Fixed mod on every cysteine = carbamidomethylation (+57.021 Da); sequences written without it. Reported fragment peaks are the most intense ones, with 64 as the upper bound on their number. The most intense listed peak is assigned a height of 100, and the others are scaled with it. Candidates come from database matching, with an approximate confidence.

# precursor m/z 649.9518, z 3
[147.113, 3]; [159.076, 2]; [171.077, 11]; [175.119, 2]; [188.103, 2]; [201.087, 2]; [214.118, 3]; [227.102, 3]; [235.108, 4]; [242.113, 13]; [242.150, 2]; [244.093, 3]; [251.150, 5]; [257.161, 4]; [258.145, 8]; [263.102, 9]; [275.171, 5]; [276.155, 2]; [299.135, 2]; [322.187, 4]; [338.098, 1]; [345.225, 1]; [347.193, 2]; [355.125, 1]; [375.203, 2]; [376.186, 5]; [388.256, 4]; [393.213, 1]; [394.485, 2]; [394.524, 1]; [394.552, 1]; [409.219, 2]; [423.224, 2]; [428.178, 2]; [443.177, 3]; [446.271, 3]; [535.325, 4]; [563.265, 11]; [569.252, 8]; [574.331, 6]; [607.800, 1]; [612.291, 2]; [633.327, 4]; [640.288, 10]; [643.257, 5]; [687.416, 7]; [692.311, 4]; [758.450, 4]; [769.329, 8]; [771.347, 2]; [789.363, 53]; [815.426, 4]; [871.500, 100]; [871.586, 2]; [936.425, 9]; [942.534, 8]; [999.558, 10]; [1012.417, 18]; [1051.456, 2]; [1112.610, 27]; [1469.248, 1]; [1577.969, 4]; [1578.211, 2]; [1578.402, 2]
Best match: LHASCAEQDFPESEAEK
How sure: 99%
Error: +1.0 ppm
Intensity explained: 37%
Bonds covered: 14 of 16
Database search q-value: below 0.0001
Protein: Peptidase M16 (FUT82_13050, A0A0B7GR12)
Protein positions: 725-741
Annotation:
- 147.113: y1
- 276.155: y2
- 347.193: y3
- 563.265: y5
- 692.311: y6
- 789.363: y7
- 936.425: y8
- 1051.456: y9
- 251.150: b2
- 322.187: b3
- 409.219: b4
- 569.252: b5
- 640.288: b6
- 769.329: b7
- 1012.417: b9
- 258.145: y2-H2O
- 771.347: y7-H2O
- 612.291: a6
- 443.177: internal-PESE
- 643.257: internal-PESEAE

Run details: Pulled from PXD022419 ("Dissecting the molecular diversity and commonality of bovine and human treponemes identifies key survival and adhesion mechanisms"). The sample: organism: Treponema phagedenis; material: cell pellet. Protease used: trypsin. Acquired on Q Exactive.